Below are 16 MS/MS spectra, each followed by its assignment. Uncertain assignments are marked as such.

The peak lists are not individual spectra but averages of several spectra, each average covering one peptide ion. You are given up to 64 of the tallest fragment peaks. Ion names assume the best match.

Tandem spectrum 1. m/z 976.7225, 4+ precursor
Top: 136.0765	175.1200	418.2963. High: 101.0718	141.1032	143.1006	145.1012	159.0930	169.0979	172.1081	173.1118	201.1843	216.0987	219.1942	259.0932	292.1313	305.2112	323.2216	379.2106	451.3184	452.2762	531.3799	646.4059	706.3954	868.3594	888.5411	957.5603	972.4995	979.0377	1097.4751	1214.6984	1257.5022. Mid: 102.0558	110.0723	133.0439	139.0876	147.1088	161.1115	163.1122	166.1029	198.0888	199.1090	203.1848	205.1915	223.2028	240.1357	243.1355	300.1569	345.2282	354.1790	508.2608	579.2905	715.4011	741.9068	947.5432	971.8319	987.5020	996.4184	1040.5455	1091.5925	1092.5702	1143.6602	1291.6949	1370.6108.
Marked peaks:
y1 +R: 175.1200
y3 +GF: 379.2106
y4 +E: 508.2608
y5 +A: 579.2905
y7 +C[Carbamidomethyl]E: 868.3594
y8 +Q: 996.4184
y9 +T: 1097.4751
y10 +C[Carbamidomethyl]: 1257.5022
y11 +L: 1370.6108
b1 +[iTRAQ8plex]-I: 418.2963
b2 +I: 531.3799
b3 +N[Deamidated]: 646.4059
b5 +EI: 888.5411
b8 +SPA: 1143.6602
b9 +A: 1214.6984
b6-H2O: 957.5603
internal PAA: 240.1357
internal LEG: 300.1569
internal PAAN: 354.1790
imm Q: 101.0718
imm E: 102.0558
imm C(cam): 133.0439
imm Y: 136.0765
intact tag: 305.2112
Sequence: [iTRAQ8plex]-IIN[Deamidated]EISPAANTALEGLYQSGDALC[Carbamidomethyl]TQC[Carbamidomethyl]EAEGFR, fairly confident, 90%
Mods: an iTRAQ 8-plex tag on the N-terminus, deamidation on N3, carbamidomethylation on C24 and carbamidomethylation on C27 | Protein's organism: Escherichia coli | Order taken from the database: E4-I5, S6-A8, N10-A22, C27-E28, G31-F32

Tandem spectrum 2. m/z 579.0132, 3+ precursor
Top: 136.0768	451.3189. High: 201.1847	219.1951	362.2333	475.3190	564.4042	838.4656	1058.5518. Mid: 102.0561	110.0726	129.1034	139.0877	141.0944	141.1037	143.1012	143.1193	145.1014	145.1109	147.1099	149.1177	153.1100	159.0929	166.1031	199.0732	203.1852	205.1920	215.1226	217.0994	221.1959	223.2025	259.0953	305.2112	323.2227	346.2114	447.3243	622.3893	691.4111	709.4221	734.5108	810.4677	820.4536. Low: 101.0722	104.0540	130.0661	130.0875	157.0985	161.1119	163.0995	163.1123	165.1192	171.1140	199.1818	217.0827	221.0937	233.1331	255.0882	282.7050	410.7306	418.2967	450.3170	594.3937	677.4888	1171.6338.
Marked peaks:
y1 +K[iTRAQ8plex]: 451.3189
y2 +L: 564.4042
y2++: 282.7050
y3 +L: 677.4888
y4 +G: 734.5108
b1 +[iTRAQ8plex]-G: 362.2333
b2 +I: 475.3190
b3 +F: 622.3893
b4 +S: 709.4221
b5 +E: 838.4656
b7 +YG: 1058.5518
b8 +L: 1171.6338
b4-H2O: 691.4111
b5-H2O: 820.4536
a2: 447.3243
a3: 594.3937
a5: 810.4677
internal GL-CO: 143.1193
internal GL: 171.1140
internal SE-H2O: 199.0732
internal SE: 217.0827
internal YG: 221.0937
imm E: 102.0561
imm Y: 136.0768
intact tag: 305.2112
Sequence: [iTRAQ8plex]-GIFSEYGLLK[iTRAQ8plex], confident, 99%
Mods: an iTRAQ 8-plex tag on the N-terminus and an iTRAQ 8-plex tag on K10 | Protein's organism: Escherichia coli | Order taken from the database: none

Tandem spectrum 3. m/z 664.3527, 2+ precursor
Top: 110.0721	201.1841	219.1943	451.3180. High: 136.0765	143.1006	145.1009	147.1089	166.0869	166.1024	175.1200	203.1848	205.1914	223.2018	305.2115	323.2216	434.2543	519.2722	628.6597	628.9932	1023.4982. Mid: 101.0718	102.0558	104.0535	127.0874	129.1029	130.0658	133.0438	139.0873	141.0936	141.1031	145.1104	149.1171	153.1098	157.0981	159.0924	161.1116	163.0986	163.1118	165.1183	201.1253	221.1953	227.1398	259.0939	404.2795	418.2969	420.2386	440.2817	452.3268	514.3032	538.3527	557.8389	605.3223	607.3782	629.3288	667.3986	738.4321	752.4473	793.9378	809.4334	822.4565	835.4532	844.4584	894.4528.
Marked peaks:
y1 +R: 175.1200
y4 +LC[Carbamidomethyl]A: 519.2722
y7 +LFD: 894.4528
b1 +[iTRAQ8plex]-E: 434.2543
b4 +LFD: 809.4334
imm E: 102.0558
imm C(cam): 133.0438
intact tag: 305.2115
Sequence: [iTRAQ8plex]-ELFDLC[Carbamidomethyl]AR, fairly confident, 90%
Mods: an iTRAQ 8-plex tag on the N-terminus and carbamidomethylation on C6 | Protein's organism: Escherichia coli | Order taken from the database: L2-D4, L5-A7

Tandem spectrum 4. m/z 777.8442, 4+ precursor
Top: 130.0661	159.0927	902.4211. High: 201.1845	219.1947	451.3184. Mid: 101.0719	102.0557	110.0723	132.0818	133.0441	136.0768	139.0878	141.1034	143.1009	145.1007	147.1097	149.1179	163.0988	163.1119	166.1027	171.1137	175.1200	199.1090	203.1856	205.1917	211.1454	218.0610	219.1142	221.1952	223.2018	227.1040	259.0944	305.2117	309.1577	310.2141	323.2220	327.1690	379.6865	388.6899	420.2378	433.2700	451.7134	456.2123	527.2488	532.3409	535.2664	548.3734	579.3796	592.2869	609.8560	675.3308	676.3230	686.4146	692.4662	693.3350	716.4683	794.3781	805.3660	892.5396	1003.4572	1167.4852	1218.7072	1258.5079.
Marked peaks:
y1 +R: 175.1200
y6: 676.3230
y7 +E: 805.3660
y8 +P: 902.4211
y8++: 451.7134
y9 +T: 1003.4572
b1 +[iTRAQ8plex]-D: 420.2378
b2 +D: 535.2664
b3 +G: 592.2869
b4 +T: 693.3350
b5 +T: 794.3781
b9: 1258.5079
b4-H2O: 675.3308
imm Q: 101.0719
imm E: 102.0557
imm C(cam): 133.0441
imm W: 159.0927
intact tag: 305.2117
Sequence: [iTRAQ8plex]-DDGTTSC[Carbamidomethyl]GC[Carbamidomethyl]WIFAGSWTPEGNQMAR, fairly confident, 90%
Mods: an iTRAQ 8-plex tag on the N-terminus, carbamidomethylation on C7 and carbamidomethylation on C9 | Protein's organism: Escherichia coli | Order taken from the database: S6-C9, W10-W16, G20-A24

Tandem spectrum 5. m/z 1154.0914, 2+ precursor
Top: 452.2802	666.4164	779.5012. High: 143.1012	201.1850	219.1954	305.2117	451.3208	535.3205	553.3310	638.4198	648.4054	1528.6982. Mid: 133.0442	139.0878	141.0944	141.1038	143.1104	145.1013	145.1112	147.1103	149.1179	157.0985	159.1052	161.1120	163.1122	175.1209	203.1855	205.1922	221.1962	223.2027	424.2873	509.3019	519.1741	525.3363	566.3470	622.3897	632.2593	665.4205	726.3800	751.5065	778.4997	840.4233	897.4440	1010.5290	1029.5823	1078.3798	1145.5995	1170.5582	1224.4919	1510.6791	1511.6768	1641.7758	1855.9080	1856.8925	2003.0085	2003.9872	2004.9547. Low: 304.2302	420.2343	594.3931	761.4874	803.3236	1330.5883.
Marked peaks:
y1 +K[iTRAQ8plex]: 451.3208
y2 +D: 566.3470
y3 +C[Carbamidomethyl]: 726.3800
y4 +N: 840.4233
y5 +G: 897.4440
y6 +L: 1010.5290
y7 +C[Carbamidomethyl]: 1170.5582
y8 +C[Carbamidomethyl]: 1330.5883
y10 +PT: 1528.6982
y11 +L: 1641.7758
y13 +TL: 1855.9080
b1 +[iTRAQ8plex]-F: 452.2802
b2 +T: 553.3310
b3 +L: 666.4164
b4 +L: 779.5012
y10-H2O: 1510.6791
y10-NH3: 1511.6768
b2-H2O: 535.3205
b3-H2O: 648.4054
b4-H2O: 761.4874
a1: 424.2873
a2: 525.3363
a3: 638.4198
a4: 751.5065
internal PTC[Carbamidomethyl]C[Carbamidomethyl]: 519.1741
internal PTC[Carbamidomethyl]C[Carbamidomethyl]L: 632.2593
imm C(cam): 133.0442
intact tag: 305.2117
y13 13C: 1856.8925
Sequence: [iTRAQ8plex]-FTLLPTC[Carbamidomethyl]C[Carbamidomethyl]LGNC[Carbamidomethyl]DK[iTRAQ8plex], confident, 99%
Mods: an iTRAQ 8-plex tag on the N-terminus, carbamidomethylation on C7, carbamidomethylation on C8, carbamidomethylation on C12 and an iTRAQ 8-plex tag on K14 | Protein's organism: Escherichia coli | Order taken from the database: P5-T6

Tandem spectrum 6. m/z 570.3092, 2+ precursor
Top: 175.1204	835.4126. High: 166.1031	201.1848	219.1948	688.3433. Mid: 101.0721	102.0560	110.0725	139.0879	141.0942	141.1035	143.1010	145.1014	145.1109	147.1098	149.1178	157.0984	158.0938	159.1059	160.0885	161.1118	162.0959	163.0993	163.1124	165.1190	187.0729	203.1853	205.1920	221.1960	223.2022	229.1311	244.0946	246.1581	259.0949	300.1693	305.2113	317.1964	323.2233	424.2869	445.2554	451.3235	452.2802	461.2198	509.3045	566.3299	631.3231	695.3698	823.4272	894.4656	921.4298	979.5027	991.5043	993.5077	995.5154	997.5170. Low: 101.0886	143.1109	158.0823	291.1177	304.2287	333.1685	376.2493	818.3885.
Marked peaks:
y1 +R: 175.1204
y2 +A: 246.1581
y3 +A: 317.1964
y4 +Q: 445.2554
y6 +GE: 631.3231
y7 +G: 688.3433
b1 +[iTRAQ8plex]-F: 452.2802
b2 +G: 509.3045
b3 +G: 566.3299
b4 +E: 695.3698
b5 +Q: 823.4272
b6 +A: 894.4656
y1-NH3: 158.0938
y2-NH3: 229.1311
y3-NH3: 300.1693
a1: 424.2869
internal GGE: 244.0946
imm Q: 101.0721
imm E: 102.0560
intact tag: 305.2113
Sequence: [iTRAQ8plex]-FGGEQAAR, confident, 99%
Mods: an iTRAQ 8-plex tag on the N-terminus | Protein's organism: Escherichia coli | Order taken from the database: none

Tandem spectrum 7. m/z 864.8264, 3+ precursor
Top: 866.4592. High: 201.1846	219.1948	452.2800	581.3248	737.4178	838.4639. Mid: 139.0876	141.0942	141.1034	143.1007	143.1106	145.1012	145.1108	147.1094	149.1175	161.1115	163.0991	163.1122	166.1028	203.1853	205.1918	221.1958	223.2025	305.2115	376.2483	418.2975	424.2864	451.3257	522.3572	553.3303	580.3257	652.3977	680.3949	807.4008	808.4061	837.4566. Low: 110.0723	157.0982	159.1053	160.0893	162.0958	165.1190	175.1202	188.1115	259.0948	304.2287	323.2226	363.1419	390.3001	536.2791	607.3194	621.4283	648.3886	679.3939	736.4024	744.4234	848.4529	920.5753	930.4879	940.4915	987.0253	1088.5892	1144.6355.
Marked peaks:
y1 +K[iTRAQ8plex]: 451.3257
y2 +A: 522.3572
y3 +V: 621.4283
y6 +GEL: 920.5753
y8++ +AN: 553.3303
b1 +[iTRAQ8plex]-I: 418.2975
b3 +TE: 648.3886
b5 +YE: 940.4915
b7++ +K[iTRAQ8plex]D: 744.4234
y6-NH3++: 452.2800
a1: 390.3001
intact tag: 305.2115
Sequence: [iTRAQ8plex]-ITEYEK[iTRAQ8plex]DANGELVAK[iTRAQ8plex], fairly confident, 90%
Mods: an iTRAQ 8-plex tag on the N-terminus, an iTRAQ 8-plex tag on K6 and an iTRAQ 8-plex tag on K15 | Protein's organism: Escherichia coli | Order taken from the database: T2-E3, Y4-E5, K6-D7, A8-N9, G10-L12

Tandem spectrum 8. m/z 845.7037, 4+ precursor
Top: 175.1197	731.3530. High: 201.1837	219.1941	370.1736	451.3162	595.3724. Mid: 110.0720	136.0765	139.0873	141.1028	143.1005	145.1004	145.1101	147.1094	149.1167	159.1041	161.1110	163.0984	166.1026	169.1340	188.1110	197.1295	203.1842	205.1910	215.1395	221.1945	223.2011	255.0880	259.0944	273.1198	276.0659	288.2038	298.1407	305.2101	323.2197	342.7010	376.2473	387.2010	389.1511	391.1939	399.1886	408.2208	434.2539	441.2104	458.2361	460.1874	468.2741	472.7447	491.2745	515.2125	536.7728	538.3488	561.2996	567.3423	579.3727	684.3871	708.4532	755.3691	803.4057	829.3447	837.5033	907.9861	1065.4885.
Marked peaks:
y1 +K[iTRAQ8plex]: 451.3162
y2 +S: 538.3488
y3 +G: 595.3724
y4 +I: 708.4532
y5 +E: 837.5033
b1 +[iTRAQ8plex]-A: 376.2473
b2 +D: 491.2745
b8: 1065.4885
b12++: 907.9861
intact tag: 305.2101
Sequence: [iTRAQ8plex]-ADGQSGMNFGLK[iTRAQ8plex]PSTNDTIEIGSK[iTRAQ8plex], fairly confident, 90%
Mods: an iTRAQ 8-plex tag on the N-terminus, an iTRAQ 8-plex tag on K12 and an iTRAQ 8-plex tag on K24 | Order taken from the database: G3-N8, F9-K12, P13-I19

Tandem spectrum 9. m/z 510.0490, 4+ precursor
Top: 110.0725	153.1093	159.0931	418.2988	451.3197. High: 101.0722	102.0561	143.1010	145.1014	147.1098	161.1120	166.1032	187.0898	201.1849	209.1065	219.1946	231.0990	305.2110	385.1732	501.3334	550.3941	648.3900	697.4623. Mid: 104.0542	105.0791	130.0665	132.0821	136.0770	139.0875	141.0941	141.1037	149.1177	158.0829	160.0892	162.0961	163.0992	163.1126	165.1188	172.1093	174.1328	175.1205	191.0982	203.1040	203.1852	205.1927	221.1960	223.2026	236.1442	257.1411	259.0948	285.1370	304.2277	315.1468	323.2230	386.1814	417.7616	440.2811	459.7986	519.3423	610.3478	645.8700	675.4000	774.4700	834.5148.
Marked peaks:
y1 +K[iTRAQ8plex]: 451.3197
y2 +V: 550.3941
y3 +F: 697.4623
y4 +H: 834.5148
y4++: 417.7616
y7++ +WQA: 610.3478
y8++ +A: 645.8700
b1 +[iTRAQ8plex]-I: 418.2988
b2 +T: 519.3423
b3 +E: 648.3900
b2-H2O: 501.3334
internal AWQ: 386.1814
imm Q: 101.0722
imm E: 102.0561
imm H: 110.0725
imm W: 159.0931
intact tag: 305.2110
Sequence: [iTRAQ8plex]-ITEVAWQAHFVK[iTRAQ8plex], confident, 99%
Mods: an iTRAQ 8-plex tag on the N-terminus and an iTRAQ 8-plex tag on K12 | Protein's organism: Escherichia coli | Order taken from the database: W6-A8

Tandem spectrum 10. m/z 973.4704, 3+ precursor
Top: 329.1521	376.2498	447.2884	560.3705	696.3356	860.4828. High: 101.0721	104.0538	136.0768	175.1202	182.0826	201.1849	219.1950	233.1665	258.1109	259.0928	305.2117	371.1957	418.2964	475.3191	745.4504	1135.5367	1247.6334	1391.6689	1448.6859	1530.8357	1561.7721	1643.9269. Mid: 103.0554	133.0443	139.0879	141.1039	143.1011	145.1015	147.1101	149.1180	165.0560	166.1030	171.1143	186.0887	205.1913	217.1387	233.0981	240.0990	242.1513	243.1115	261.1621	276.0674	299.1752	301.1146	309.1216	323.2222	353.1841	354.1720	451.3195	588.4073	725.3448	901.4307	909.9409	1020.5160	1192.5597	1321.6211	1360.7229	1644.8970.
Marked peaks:
y1 +Y: 182.0826
y2 +F: 329.1521
b1 +[iTRAQ8plex]-A: 376.2498
b2 +A: 447.2884
b3 +L: 560.3705
b5 +NA: 745.4504
b6 +D: 860.4828
b7 +C[Carbamidomethyl]: 1020.5160
b8 +D: 1135.5367
b9 +G: 1192.5597
b11 +QA: 1391.6689
b12 +G: 1448.6859
b13 +L: 1561.7721
internal AGL: 242.1513
internal AGN: 243.1115
internal ALN: 299.1752
internal NAD: 301.1146
internal LQE-H2O: 353.1841
internal LQE: 371.1957
imm Q: 101.0721
imm M: 104.0538
imm C(cam): 133.0443
imm Y: 136.0768
intact tag: 305.2117
Sequence: [iTRAQ8plex]-AALNADC[Carbamidomethyl]DGQAGLQELAGNATMLFY, confident, 99%
Mods: an iTRAQ 8-plex tag on the N-terminus and carbamidomethylation on C7 | Protein's organism: Escherichia coli | Order taken from the database: N4-A5, Q10-A11, Q14-L23

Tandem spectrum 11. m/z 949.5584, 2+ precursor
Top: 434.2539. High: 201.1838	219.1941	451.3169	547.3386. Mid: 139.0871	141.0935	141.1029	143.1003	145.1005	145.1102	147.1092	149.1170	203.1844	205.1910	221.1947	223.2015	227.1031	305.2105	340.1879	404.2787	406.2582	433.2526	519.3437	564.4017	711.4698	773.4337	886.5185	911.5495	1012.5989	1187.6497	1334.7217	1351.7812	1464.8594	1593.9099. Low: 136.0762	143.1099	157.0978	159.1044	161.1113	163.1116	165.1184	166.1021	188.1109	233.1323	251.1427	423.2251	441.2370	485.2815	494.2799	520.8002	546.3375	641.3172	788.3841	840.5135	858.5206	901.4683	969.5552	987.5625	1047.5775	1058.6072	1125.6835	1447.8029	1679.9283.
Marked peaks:
y1 +K[iTRAQ8plex]: 451.3169
y2 +I: 564.4017
y3 +F: 711.4698
y4 +E: 840.5135
y5 +A: 911.5495
y6 +T: 1012.5989
y7 +L: 1125.6835
y9 +PE: 1351.7812
y10 +L: 1464.8594
b1 +[iTRAQ8plex]-E: 434.2539
b2 +L: 547.3386
b4 +PE: 773.4337
b5 +L: 886.5185
b6 +T: 987.5625
b7 +A: 1058.6072
b8 +E: 1187.6497
b9 +F: 1334.7217
b10 +I: 1447.8029
b6-H2O: 969.5552
a1: 406.2582
a2: 519.3437
a5: 858.5206
internal PE: 227.1031
internal LPE: 340.1879
internal PELT: 441.2370
internal PELTAE: 641.3172
intact tag: 305.2105
Sequence: [iTRAQ8plex]-ELPELTAEFIK[iTRAQ8plex], confident, 99%
Mods: an iTRAQ 8-plex tag on the N-terminus and an iTRAQ 8-plex tag on K11 | Protein's organism: Escherichia coli | Order taken from the database: P3-E4

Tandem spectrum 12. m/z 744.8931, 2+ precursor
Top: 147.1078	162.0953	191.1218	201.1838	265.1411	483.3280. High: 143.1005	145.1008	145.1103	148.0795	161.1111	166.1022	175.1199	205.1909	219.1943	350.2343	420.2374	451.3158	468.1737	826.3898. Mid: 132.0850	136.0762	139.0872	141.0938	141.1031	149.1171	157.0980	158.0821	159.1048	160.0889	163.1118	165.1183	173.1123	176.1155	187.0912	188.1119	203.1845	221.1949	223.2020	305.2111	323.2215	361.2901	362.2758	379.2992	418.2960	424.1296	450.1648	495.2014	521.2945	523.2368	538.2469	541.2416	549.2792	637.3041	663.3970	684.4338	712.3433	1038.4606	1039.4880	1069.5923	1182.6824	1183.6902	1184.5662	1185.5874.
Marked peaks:
y1 +K[iTRAQ8plex]: 451.3158
y3 +PD: 663.3970
b1 +[iTRAQ8plex]-D: 420.2374
b2 +E: 549.2792
b3 +Y: 712.3433
b4 +N: 826.3898
b6 +PD: 1038.4606
imm Y: 136.0762
intact tag: 305.2111
Sequence: [iTRAQ8plex]-DEYNPDK[iTRAQ8plex], fairly confident, 90%
Mods: an iTRAQ 8-plex tag on the N-terminus and an iTRAQ 8-plex tag on K7 | Protein's organism: Escherichia coli | Order taken from the database: P5-D6

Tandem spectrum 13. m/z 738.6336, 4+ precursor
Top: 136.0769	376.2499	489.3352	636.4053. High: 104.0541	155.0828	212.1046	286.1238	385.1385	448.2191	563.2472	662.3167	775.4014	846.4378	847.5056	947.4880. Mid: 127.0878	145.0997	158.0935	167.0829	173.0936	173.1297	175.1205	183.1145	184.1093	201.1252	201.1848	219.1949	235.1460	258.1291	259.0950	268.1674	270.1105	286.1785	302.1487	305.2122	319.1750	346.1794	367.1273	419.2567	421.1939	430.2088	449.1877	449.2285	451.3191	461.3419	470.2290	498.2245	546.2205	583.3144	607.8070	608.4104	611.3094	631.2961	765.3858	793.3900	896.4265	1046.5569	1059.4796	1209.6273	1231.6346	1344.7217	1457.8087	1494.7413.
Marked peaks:
y1 +R: 175.1205
y3 +GS: 319.1750
y4 +E: 448.2191
y5 +D: 563.2472
y6 +V: 662.3167
y7 +L: 775.4014
y8 +A: 846.4378
y9 +T: 947.4880
y10 +V: 1046.5569
y11 +Y: 1209.6273
y14 +PGM: 1494.7413
b1 +[iTRAQ8plex]-A: 376.2499
b2 +I: 489.3352
b3 +F: 636.4053
b5 +PN: 847.5056
b9: 1231.6346
b10 +L: 1344.7217
b11 +L: 1457.8087
y1-NH3: 158.0935
y3-NH3: 302.1487
y4-H2O: 430.2088
y5-NH3: 546.2205
a2: 461.3419
a3: 608.4104
internal PG-CO: 127.0878
internal TA-CO: 145.0997
internal PG: 155.0828
internal TA: 173.0936
internal VT-CO: 173.1297
internal VT-H2O: 183.1145
internal PN-CO: 184.1093
internal VT: 201.1252
internal PN: 212.1046
internal LPG: 268.1674
internal PN[Deamidated]G: 270.1105
internal PGM: 286.1238
internal TAL: 286.1785
internal PN[Deamidated]GD: 385.1385
internal PGMY: 449.1877
internal PN[Deamidated]GDL: 498.2245
internal PN[Deamidated]GDLL: 611.3094
imm M: 104.0541
imm Y: 136.0769
intact tag: 305.2122
y4 13C: 449.2285
Sequence: [iTRAQ8plex]-AIFPNPN[Deamidated]GDLLPGMYVTALVDEGSR, confident, 99%
Mods: an iTRAQ 8-plex tag on the N-terminus and deamidation on N7 | Protein's organism: Escherichia coli | Order taken from the database: P4-N5, P6-D9, P12-M14, G23-S24

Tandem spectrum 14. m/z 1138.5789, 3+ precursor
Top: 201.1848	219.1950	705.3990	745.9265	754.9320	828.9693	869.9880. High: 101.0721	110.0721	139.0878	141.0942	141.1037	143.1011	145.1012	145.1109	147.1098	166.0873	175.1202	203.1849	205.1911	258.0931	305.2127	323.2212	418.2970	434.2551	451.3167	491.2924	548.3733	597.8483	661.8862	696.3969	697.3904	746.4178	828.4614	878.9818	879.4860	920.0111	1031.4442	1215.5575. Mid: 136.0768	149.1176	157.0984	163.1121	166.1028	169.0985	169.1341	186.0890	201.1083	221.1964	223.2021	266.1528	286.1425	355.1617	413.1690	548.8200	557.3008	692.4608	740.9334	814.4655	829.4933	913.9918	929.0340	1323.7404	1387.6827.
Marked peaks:
y1 +F: 166.0873
b1 +[iTRAQ8plex]-E: 434.2551
b3++ +K[iTRAQ8plex]D: 491.2924
b5++ +NV: 597.8483
b6++ +Q: 661.8862
b7++ +S: 705.3990
b8++ +V: 754.9320
b9++ +F: 828.4614
b10++ +T: 878.9818
b7-H2O++: 696.3969
b8-H2O++: 745.9265
b8-NH3++: 746.4178
b10-H2O++: 869.9880
b11-NH3++: 920.0111
internal N[Deamidated]GL: 286.1425
imm Q: 101.0721
intact tag: 305.2127
b9++ 13C: 828.9693
b10++ 13C: 879.4860
Sequence: [iTRAQ8plex]-EK[iTRAQ8plex]DNVQSVFTVGGFGFSGQGQNN[Deamidated]GLAF, leaning, 75% / [iTRAQ8plex]-EK[iTRAQ8plex]DNVQSVFTVGGFGFSGQGQN[Deamidated]NGLAF, doubtful, 15%
Protein's organism: Escherichia coli

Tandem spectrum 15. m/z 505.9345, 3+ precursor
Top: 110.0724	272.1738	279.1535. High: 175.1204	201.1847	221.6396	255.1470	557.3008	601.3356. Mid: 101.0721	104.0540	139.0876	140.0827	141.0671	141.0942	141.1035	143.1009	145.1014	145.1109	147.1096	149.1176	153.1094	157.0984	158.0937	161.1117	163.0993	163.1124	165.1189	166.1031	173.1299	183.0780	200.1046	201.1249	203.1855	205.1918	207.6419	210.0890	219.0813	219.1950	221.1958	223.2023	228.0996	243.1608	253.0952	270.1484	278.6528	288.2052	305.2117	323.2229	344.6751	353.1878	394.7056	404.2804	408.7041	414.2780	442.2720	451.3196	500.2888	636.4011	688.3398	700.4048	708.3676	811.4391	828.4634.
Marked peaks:
y1 +R: 175.1204
y2 +P: 272.1738
y4 +VE: 500.2888
y5 +T: 601.3356
y6 +V: 700.4048
y7 +Q: 828.4634
b1 +[iTRAQ8plex]-H: 442.2720
b1++: 221.6396
b2 +D: 557.3008
b2++: 279.1535
b3 +M: 688.3398
b3++: 344.6751
b4++ +Q: 408.7041
y1-NH3: 158.0937
y2-NH3: 255.1470
y7-NH3: 811.4391
b2-H2O++: 270.1484
a1: 414.2780
internal VT-CO: 173.1299
internal VT: 201.1249
imm Q: 101.0721
imm M: 104.0540
imm H: 110.0724
intact tag: 305.2117
Sequence: [iTRAQ8plex]-HDMQVTVEPR, confident, 99%
Mods: an iTRAQ 8-plex tag on the N-terminus | Protein's organism: Escherichia coli | Order taken from the database: V7-E8

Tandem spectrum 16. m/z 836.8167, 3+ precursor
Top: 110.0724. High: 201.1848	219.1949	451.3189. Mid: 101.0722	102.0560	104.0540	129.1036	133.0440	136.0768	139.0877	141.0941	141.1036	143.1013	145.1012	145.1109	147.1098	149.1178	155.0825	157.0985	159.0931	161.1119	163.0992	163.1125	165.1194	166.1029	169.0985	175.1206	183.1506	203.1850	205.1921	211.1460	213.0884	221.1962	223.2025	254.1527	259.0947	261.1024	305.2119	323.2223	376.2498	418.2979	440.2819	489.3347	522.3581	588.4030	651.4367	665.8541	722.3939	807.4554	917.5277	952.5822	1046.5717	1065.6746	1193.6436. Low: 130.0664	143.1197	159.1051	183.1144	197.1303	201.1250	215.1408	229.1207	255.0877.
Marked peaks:
y1 +K[iTRAQ8plex]: 451.3189
y3 +TV: 651.4367
y6 +GMI: 952.5822
y7 +I: 1065.6746
b1 +[iTRAQ8plex]-A: 376.2498
b2 +L: 489.3347
b3 +V: 588.4030
b6 +VDD: 917.5277
b7 +E: 1046.5717
b8 +F: 1193.6436
b9++ +H: 665.8541
b10++ +L: 722.3939
b12++ +IG: 807.4554
imm E: 102.0560
imm M: 104.0540
imm H: 110.0724
intact tag: 305.2119
Sequence: [iTRAQ8plex]-ALVVDDEFHLIGMITVK[iTRAQ8plex], confident, 99%
Mods: an iTRAQ 8-plex tag on the N-terminus and an iTRAQ 8-plex tag on K17 | Protein's organism: Escherichia coli | Order taken from the database: V4-D6, M13-I14, T15-V16

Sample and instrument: Sample origin: Escherichia coli. Ions fragmented via HCD.